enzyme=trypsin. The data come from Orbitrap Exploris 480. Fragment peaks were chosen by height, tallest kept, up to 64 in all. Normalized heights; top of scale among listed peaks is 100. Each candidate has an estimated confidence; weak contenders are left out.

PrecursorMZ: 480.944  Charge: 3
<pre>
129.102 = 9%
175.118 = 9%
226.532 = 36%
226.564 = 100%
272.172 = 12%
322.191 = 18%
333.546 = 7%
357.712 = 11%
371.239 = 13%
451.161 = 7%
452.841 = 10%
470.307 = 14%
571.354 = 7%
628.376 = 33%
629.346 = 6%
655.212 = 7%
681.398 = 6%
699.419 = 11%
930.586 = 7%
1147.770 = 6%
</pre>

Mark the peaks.
175.118	y1
272.172	y2
371.239	y3
470.307	y4
571.354	y5
628.376	y6
699.419	y7
129.102	b2²⁺
681.398	y7-H2O

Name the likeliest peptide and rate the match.
KKDGELAAGTVVPR (confidence 0.99)

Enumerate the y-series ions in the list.
y1, y2, y3, y4, y5, y6 and y7.